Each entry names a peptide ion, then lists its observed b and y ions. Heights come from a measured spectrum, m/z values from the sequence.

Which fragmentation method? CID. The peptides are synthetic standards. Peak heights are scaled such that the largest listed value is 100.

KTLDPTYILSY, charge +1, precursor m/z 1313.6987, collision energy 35
382.197 1 y3
458.261 13 b4
495.281 2 y4
555.314 1 b5
656.361 7 b6
658.345 4 y5
759.392 1 y6
819.425 36 b7
856.445 80 y7
932.509 92 b8
971.472 3 y8
1045.593 100 b9
1084.556 1 y9
1132.625 74 b10
1185.604 1 y10

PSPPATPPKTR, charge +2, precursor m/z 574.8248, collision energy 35
175.119 1 y1
185.092 1 b2
276.167 1 y2
282.145 1 b3
299.687 1 y5^2+
350.211 1 y6^2+
379.198 1 b4
385.730 1 y7^2+
404.262 1 y3
434.256 1 y8^2+
437.245 1 b9^2+
450.235 1 b5
482.782 100 y9^2+
501.314 1 y4
526.298 4 y10^2+
551.282 3 b6
598.367 3 y5
648.335 1 b7
699.415 1 y6
745.388 1 b8
770.452 1 y7
867.505 3 y8
873.483 1 b9
964.557 1 y9
974.531 1 b10
1051.589 1 y10

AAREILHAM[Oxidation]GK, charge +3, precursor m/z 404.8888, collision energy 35
143.081 1 b2
147.113 3 y1
150.095 1 b3^2+
176.088 1 y3^2+
204.134 6 y2
271.158 12 b5^2+
280.136 100 y5^2+
299.183 4 b3
327.700 6 b6^2+
336.679 11 y6^2+
351.170 11 y3
393.221 46 y7^2+
396.230 93 b7^2+
422.207 84 y4
428.225 21 b4
431.748 30 b8^2+
457.742 2 y8^2+
505.266 19 b9^2+
533.777 48 b10^2+
535.792 3 y9^2+
541.309 72 b5
559.266 72 y5
571.311 5 y10^2+
654.393 92 b6
672.350 5 y6
785.434 1 y7
791.452 4 b7
862.489 1 b8
914.476 1 y8

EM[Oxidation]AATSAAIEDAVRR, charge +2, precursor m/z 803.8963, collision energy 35
331.220 9 y2
348.122 1 b3
419.159 2 b4
430.288 5 y3
501.326 100 y4
520.207 3 b5
544.296 5 y10^2+
594.820 5 y11^2+
607.239 6 b6
616.353 31 y5
630.339 7 y12^2+
665.857 25 y13^2+
716.840 7 b14^2+
739.375 92 y14^2+
745.395 13 y6
749.313 11 b8
858.479 3 y7
862.398 7 b9
929.516 9 y8
991.440 11 b10
1000.553 3 y9
1087.585 5 y10
1106.467 25 b11
1177.504 1 b12
1188.633 3 y11
1259.670 1 y12
1276.573 12 b13
1330.707 12 y13
1432.674 15 b14
1477.743 1 y14

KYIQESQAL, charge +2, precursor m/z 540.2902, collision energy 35
203.139 17 y2
267.158 1 b4^2+
292.166 3 b2
331.198 4 y3
375.195 1 b6^2+
405.250 26 b3
418.230 18 y4
439.224 8 b7^2+
474.743 100 b8^2+
533.308 4 b4
547.272 5 y5
662.351 29 b5
675.331 21 y6
749.383 10 b6
788.415 3 y7
877.441 44 b7
948.479 34 b8
951.478 1 y8

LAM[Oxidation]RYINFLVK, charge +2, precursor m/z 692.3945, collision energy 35
246.181 27 y2
326.168 2 b5^2+
332.164 2 b3
359.265 18 y3
367.234 1 y6^2+
439.731 6 b7^2+
488.265 14 b4
506.334 17 y4
513.266 56 b8^2+
569.807 39 b9^2+
600.334 15 y9^2+
619.342 56 b10^2+
620.377 29 y5
635.852 25 y10^2+
733.461 7 y6
764.412 24 b6
878.455 26 b7
896.524 20 y7
1025.524 47 b8
1052.625 5 y8
1138.608 96 b9
1199.661 1 y9
1237.676 100 b10
1270.698 1 y10

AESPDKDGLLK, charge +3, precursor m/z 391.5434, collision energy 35
147.113 1 y1
187.144 1 y3^2+
201.087 15 b2
260.197 1 y2
273.168 1 y5^2+
288.119 2 b3
314.650 1 b6^2+
337.216 2 y6^2+
372.164 2 b7^2+
373.281 2 y3
394.729 1 y7^2+
400.675 1 b8^2+
430.302 1 y4
443.256 11 y8^2+
457.217 1 b9^2+
486.772 100 y9^2+
500.199 1 b5
513.759 1 b10^2+
545.329 1 y5
551.293 9 y10^2+
628.294 1 b6
673.424 1 y6
743.321 1 b7
788.451 1 y7
800.342 1 b8

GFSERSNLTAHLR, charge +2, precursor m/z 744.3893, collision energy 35
288.203 8 y2
292.129 3 b3
412.741 2 y7^2+
421.172 2 b4
425.262 20 y3
446.220 1 b8^2+
456.257 3 y8^2+
496.299 26 y4
532.262 2 b10^2+
534.307 100 y9^2+
577.273 25 b5
597.347 42 y5
598.828 21 y10^2+
600.791 55 b11^2+
642.344 13 y11^2+
657.333 35 b12^2+
664.305 5 b6
710.431 29 y6
715.879 12 y12^2+
778.348 10 b7
824.474 26 y7
891.432 12 b8
911.506 69 y8
992.480 14 b9
1063.517 60 b10
1067.607 1 y9
1196.649 1 y10
1200.576 16 b11
1283.682 1 y11
1313.660 52 b12

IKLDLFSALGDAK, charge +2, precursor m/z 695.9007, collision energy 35
218.150 8 y2
242.186 10 b2
331.179 1 y7^2+
333.177 1 y3
355.270 7 b3
365.729 1 b6^2+
390.198 7 y4
409.245 1 b7^2+
461.256 1 y9^2+
470.297 13 b4
501.305 1 b9^2+
503.282 7 y5
529.816 1 b10^2+
574.320 9 y6
575.311 1 y11^2+
583.381 16 b5
587.329 3 b11^2+
639.359 35 y12^2+
661.352 24 y7
730.450 11 b6
808.420 42 y8
817.482 5 b7
888.519 7 b8
921.504 28 y9
1001.603 10 b9
1036.531 44 y10
1058.625 3 b10
1149.615 100 y11
1173.651 33 b11
1244.688 6 b12
1277.710 1 y12

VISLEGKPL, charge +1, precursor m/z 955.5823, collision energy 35
300.192 5 b3
357.250 3 y3
413.276 6 b4
414.271 9 y4
542.318 45 b5
543.314 5 y5
599.340 23 b6
656.398 4 y6
727.435 100 b7
743.430 8 y7
824.488 11 b8

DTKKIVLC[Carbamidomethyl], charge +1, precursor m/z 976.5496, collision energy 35
292.133 1 y2
345.177 1 b3
391.201 1 y3
473.272 7 b4
504.285 1 y4
586.356 25 b5
632.380 9 y5
685.424 50 b6
760.475 5 y6
798.508 100 b7
861.523 21 y7

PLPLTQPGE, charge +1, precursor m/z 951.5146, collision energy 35
302.135 6 y3
308.197 2 b3
421.281 8 b4
430.193 4 y4
522.329 6 b5
531.241 3 y5
644.325 1 y6
650.387 100 b6
741.378 89 y7
747.440 4 b7
804.461 9 b8
854.462 1 y8

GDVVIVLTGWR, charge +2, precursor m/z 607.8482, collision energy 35
173.056 1 b2
175.119 1 y1
316.679 1 y5^2+
366.214 1 y6^2+
418.220 100 y3
472.290 1 y8^2+
484.277 37 b5
519.267 66 y4
521.824 3 y9^2+
579.338 2 y10^2+
583.345 31 b6
632.352 46 y5
696.429 50 b7
731.420 49 y6
797.477 76 b8
844.504 38 y7
854.498 11 b9
943.572 10 y8
1040.578 12 b10
1042.641 1 y9
1157.668 1 y10

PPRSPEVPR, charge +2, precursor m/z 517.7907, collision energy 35
175.119 17 y1
195.113 3 b2
250.645 1 y4^2+
268.153 1 b5^2+
272.172 14 y2
299.171 1 y5^2+
332.674 2 b6^2+
342.687 1 y6^2+
351.214 11 b3
371.240 97 y3
382.208 3 b7^2+
420.738 68 y7^2+
430.735 3 b8^2+
438.246 4 b4
469.264 32 y8^2+
500.283 17 y4
535.299 4 b5
597.336 23 y5
664.341 100 b6
684.367 47 y6
763.410 47 b7
840.469 3 y7
860.462 10 b8
937.521 1 y8